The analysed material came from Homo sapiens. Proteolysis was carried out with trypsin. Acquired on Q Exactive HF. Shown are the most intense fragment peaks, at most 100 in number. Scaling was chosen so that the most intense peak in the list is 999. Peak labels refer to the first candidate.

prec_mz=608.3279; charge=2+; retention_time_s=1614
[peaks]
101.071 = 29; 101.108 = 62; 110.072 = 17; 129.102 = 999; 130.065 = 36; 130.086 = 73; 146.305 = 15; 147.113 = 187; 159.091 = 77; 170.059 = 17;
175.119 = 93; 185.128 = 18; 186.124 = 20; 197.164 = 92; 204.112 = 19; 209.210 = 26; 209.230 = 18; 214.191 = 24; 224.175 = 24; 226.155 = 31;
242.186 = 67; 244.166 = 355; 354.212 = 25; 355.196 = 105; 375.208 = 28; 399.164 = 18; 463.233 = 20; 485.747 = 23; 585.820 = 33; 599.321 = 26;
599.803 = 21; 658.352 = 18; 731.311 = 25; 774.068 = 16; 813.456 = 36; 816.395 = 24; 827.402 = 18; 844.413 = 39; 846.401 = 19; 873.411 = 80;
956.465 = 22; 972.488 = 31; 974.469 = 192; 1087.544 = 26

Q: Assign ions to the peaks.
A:
147.113  y1 +K
244.166  y2 +P
816.395  y7
873.411  y8 +G
974.469  y9 +T
1087.544  y10 +L
242.186  b2 +KL
658.352  b7
972.488  b9 +WQ
129.102  y1-H2O
130.086  y1-NH3
226.155  y2-H2O
354.212  y3-H2O
355.196  y3-NH3
956.465  y9-H2O
224.175  b2-H2O
827.402  b8-NH3
101.108  a1
214.191  a2
599.321  prec-H2O^2+
599.803  prec-NH3^2+
101.071  Imm-Q
159.091  Imm-W

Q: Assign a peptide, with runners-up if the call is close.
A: KLTGGSNWQPK
Posterior probability: 0.99
Other candidates: none found

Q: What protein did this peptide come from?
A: Phosphatidylinositol-binding clathrin assembly protein (PICALM, Q13492), residues 571 to 581.

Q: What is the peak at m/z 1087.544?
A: m/z 1087.544 corresponds to y10, i.e. the last 10 residues (LTGGSNWQPK), charge 1+.

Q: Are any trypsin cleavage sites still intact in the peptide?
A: The number of missed sites is 1: after K1.

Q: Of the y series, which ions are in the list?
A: y1, y2, y7, y8, y9 and y10.